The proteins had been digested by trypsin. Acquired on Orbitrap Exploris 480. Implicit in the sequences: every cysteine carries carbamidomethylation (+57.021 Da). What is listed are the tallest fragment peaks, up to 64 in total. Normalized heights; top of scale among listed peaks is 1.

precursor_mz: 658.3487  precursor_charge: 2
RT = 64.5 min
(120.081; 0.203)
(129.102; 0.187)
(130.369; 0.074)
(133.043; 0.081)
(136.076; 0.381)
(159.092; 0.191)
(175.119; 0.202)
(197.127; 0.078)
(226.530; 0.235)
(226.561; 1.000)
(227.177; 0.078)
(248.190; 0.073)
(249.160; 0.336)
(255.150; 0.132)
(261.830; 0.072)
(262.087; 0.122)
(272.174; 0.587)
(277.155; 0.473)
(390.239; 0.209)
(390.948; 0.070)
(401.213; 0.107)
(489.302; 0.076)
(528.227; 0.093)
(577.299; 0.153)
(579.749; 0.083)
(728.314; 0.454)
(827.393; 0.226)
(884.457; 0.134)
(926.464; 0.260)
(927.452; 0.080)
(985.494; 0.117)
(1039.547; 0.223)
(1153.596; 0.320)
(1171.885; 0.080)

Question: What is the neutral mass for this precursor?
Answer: The calculation (m/z − 1.00728) × 2 returns 1314.683 Da.

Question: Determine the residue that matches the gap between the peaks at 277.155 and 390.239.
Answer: Subtraction gives 113.084, which matches the residue mass of leucine or isoleucine (L/I) (113.084).

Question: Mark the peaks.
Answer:
175.119	y1 +R
272.174	y2 +P
401.213	y3 +E
728.314	y6 +PDD
827.393	y7 +V
926.464	y8 +V
1039.547	y9 +L
277.155	b2 +YL
390.239	b3 +L
489.302	b4 +V
255.150	y2-NH3
249.160	a2
197.127	internal VP
227.177	internal LL
136.076	imm. Y

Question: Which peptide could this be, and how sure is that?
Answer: YLLVVPDDEPR (almost certain)

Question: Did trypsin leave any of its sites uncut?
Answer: None present.

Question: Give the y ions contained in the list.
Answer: y1, y2, y3, y6, y7, y8 and y9.

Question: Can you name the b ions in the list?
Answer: b2, b3 and b4.

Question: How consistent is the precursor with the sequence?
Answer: Theoretical m/z 658.3483; mass error +0.7 ppm.